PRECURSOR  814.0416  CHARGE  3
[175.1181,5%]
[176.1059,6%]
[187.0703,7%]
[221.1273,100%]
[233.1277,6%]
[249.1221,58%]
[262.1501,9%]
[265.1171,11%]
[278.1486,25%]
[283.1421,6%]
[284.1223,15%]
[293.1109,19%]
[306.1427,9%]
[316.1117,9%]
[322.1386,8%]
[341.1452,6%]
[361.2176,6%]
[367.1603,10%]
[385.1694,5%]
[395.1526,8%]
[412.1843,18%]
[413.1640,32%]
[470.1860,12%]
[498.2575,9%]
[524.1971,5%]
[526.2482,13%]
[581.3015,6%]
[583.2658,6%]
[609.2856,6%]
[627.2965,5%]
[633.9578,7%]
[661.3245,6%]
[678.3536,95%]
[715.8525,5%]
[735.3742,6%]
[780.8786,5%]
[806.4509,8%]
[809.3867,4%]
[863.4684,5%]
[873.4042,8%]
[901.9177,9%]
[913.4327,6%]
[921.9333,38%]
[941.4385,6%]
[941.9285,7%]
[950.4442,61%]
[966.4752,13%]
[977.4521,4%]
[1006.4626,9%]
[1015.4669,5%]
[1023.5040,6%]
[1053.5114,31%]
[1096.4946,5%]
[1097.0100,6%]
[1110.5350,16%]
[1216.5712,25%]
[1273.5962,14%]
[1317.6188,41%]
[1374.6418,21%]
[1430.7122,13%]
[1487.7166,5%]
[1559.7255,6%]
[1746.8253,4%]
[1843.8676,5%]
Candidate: TFYEPGEEITYSC(+57.02)KPGYVSRG
Probability correct: 0.90
Not ruled out: TFYEPGEEITYSC(+57.02)KGPYVSRG (0.05)
The order of two neighbouring residues is in doubt.
Modifications: carbamidomethylation on C13; Formula: C109H158N26O36S; Calculated mass: 2439.1053 Da; Matched intensity: 46%; Cleavages seen: 13 of 20; Protein: Beta-2-glycoprotein 1 (APOH, P02749); Precursor neutral mass: 2439.103 Da; Stretches of unproven order: T1-F2, P15-G16, Y17-G21
Ion assignments under the best match:
* 581.3015 = y5
* 735.3742 = y7 +PG
* 863.4684 = y8 +K
* 1023.5040 = y9 +C(+57.02)
* 1110.5350 = y10 +S
* 1273.5962 = y11 +Y
* 1374.6418 = y12 +T
* 1487.7166 = y13 +I
* 873.4042 = y15^2 +EE
* 901.9177 = y16^2 +G
* 950.4442 = y17^2 +P
* 1096.4946 = y19^2 +YE
* 249.1221 = b2 +TF
* 412.1843 = b3 +Y
* 1006.4626 = y9-NH3
* 941.4385 = y17-H2O^2
* 941.9285 = y17-NH3^2
* 221.1273 = a2
* 284.1223 = internal EPG
* 316.1117 = internal GEE
* 413.1640 = internal EPGE
* 526.2482 = internal PGEEI
* 627.2965 = internal PGEEIT

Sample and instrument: Sample species: Homo sapiens. Experimental condition: material: urine; method: MStern blot, Q Exactive, 75 min gradient, DDA. Fragmentation used: HCD.